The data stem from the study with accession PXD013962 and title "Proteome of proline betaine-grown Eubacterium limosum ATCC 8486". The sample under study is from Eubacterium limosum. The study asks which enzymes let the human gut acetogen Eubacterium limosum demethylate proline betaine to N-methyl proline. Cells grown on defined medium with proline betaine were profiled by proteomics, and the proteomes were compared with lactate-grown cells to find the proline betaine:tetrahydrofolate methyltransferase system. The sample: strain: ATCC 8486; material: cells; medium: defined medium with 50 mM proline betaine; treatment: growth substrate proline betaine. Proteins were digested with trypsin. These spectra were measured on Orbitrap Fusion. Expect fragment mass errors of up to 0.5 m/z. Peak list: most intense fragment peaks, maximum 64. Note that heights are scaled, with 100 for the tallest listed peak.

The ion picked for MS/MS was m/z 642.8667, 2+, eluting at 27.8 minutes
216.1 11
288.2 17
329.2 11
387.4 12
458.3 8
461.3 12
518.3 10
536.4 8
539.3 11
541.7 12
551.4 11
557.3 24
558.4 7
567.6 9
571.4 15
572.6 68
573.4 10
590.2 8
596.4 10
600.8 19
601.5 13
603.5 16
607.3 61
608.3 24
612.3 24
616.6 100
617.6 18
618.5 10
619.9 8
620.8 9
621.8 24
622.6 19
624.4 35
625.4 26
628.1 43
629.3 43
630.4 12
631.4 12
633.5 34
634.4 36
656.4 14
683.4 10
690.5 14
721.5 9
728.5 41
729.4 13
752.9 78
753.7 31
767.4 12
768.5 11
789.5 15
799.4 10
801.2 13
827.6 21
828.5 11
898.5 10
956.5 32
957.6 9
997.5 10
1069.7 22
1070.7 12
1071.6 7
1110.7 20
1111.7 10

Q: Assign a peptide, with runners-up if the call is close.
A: SQIEVVNQVLR
Reliability: very strong, 99%

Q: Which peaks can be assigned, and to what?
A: {"y2": 288.2, "y3": 387.4, "y6": 728.5, "y7": 827.6, "y8": 956.5, "y9": 1069.7, "b2": 216.1, "b3": 329.2, "b4": 458.3, "b5": 557.3, "b6": 656.4, "b8": 898.5, "b9": 997.5, "b10": 1110.7, "b5-H2O": 539.3, "prec-H2O++": 633.5, "b5 iso1": 558.4, "y6 iso1": 729.4, "y7 iso1": 828.5, "y8 iso1": 957.6, "y9 iso1": 1070.7, "b10 iso1": 1111.7}

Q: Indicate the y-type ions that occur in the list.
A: y2, y3, y6, y7, y8 and y9.

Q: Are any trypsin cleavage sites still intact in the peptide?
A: No site was missed.

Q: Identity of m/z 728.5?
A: The peak at m/z 728.5 belongs to y6, i.e. the last 6 residues (VNQVLR), charge 1+.

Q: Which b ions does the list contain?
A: b2, b3, b4, b5, b6, b8, b9 and b10.